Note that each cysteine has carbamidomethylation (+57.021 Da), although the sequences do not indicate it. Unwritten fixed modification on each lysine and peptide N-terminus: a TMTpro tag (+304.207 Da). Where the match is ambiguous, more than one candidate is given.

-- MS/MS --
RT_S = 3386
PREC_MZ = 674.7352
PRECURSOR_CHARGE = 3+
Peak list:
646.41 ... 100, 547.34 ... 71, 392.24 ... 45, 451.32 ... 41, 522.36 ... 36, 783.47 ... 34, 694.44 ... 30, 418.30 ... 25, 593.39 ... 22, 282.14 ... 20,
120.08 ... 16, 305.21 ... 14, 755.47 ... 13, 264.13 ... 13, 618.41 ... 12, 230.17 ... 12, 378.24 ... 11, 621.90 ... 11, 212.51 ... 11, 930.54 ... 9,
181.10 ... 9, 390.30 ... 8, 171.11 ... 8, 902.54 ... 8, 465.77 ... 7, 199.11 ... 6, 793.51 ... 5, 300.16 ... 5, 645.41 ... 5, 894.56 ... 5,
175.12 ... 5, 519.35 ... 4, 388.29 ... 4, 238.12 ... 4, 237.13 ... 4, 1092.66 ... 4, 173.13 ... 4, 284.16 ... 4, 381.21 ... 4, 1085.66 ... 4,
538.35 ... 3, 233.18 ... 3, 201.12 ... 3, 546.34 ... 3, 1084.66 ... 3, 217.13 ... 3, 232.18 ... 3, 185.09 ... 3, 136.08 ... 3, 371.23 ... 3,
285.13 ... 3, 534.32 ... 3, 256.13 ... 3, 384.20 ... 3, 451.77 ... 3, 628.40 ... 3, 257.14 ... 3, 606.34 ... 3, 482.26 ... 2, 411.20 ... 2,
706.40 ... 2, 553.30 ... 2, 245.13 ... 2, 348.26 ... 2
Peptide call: IEVHFPTTVTAAK
Match probability: 99%
Chemical formula: C81[13C]14H154N18[15N]4O25 | Intensity explained: 82% | Cleavages seen: 11 of 12 | From protein: Contactin-5 (Cntn5, P97527) | Residues: 302-314 | Organism: Rattus norvegicus | Measured neutral mass: 2021.184 Da
Ion assignments:
* 120.08 = immonium F
* 171.11 = int(PT-CO)
* 173.13 = int(TV-CO)
* 181.10 = int(PT-H2O)
* 199.11 = int(PT)
* 201.12 = int(TV)
* 217.13 = int(FP-CO)
* 237.13 = int(VH)
* 245.13 = int(FP)
* 257.14 = int(HF-CO)
* 282.14 = int(PTT-H2O)
* 285.13 = int(HF)
* 300.16 = int(PTT)
* 305.21 = tag ion
* 384.20 = int(VHF)
* 390.30 = a1+
* 392.24 = b4++
* 418.30 = b1+
* 451.32 = y1+
* 465.77 = b5++
* 519.35 = a2+
* 522.36 = y2+
* 547.34 = b2+
* 593.39 = y3+
* 606.34 = b8-H2O++
* 618.41 = a3+
* 628.40 = b3-H2O+
* 646.41 = b3+
* 694.44 = y4+
* 706.40 = b10-H2O++
* 755.47 = a4+
* 783.47 = b4+
* 793.51 = y5+
* 894.56 = y6+
* 902.54 = a5+
* 930.54 = b5+
* 1092.66 = y8+

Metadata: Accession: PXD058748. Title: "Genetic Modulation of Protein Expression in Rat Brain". The origin of the sample is Rattus norvegicus. Experimental condition: material: whole brain. Digestion protease: trypsin. Fragmentation by HCD; spectra measured on Orbitrap Fusion.